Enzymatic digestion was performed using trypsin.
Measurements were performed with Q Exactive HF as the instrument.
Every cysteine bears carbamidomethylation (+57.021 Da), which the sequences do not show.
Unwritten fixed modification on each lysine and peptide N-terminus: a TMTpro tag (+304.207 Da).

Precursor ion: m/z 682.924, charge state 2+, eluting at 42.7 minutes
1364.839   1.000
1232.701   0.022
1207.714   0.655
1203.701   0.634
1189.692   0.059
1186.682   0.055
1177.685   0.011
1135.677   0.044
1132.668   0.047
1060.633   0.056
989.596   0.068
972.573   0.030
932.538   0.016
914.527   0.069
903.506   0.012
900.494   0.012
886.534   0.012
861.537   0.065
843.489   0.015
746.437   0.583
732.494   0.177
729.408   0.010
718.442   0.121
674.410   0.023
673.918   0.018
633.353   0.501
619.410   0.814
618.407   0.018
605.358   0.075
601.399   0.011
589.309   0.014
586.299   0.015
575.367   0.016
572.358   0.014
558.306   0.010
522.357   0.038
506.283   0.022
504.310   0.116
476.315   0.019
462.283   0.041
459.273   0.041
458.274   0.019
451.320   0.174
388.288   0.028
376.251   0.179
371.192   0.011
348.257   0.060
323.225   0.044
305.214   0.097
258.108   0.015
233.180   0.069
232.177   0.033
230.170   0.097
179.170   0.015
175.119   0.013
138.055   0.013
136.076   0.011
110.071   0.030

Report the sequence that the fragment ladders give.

The precursor ion at m/z 682.924 carries charge 2+, so its neutral mass is 1363.833 Da.

From the C-terminus, the y series, with water plus one proton (19.018) as its origin:
y1 451.320: +432.302 = K(+304.21)
y2 522.357: +71.037 = A
y3 619.410: +97.053 = P
y4 732.494: +113.084 = L/I
y5 861.537: +129.043 = E
y6 989.596: +128.059 = Q
Final y -> MH+: 375.24 = A with the terminal +304.21

b series | from N-terminus | start H+ (1.007):
b1 376.251: +375.244 = A with the terminal +304.21
b2 504.310: +128.059 = Q
b3 633.353: +129.043 = E
b4 746.437: +113.084 = L/I
b5 843.489: +97.052 = P
b6 914.527: +71.038 = A
From the final b ion to the whole peptide (MH+ minus water): 432.30 = K(+304.21)

The match is the peptide AQELPAK. Its calculated mass is 1363.832 Da. Note that the steps do not separate L from I.

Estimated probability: 0.99
Identified fragments: 258.108 (internal-QE), 305.214 (tag ion), 348.257 (a1+), 371.192 (internal-QEL), 376.251 (b1+), 451.320 (y1+), 476.315 (a2+), 504.310 (b2+), 522.357 (y2+), 601.399 (y3-H2O+), 605.358 (a3+), 619.410 (y3+), 633.353 (b3+), 673.918 (prec-H2O++), 674.410 (prec-NH3++), 718.442 (a4+), 729.408 (b4-NH3+), 732.494 (y4+), 746.437 (b4+), 843.489 (b5+), 861.537 (y5+), 886.534 (a6+), 914.527 (b6+), 972.573 (y6-NH3+), 989.596 (y6+), 1364.839 (prec+)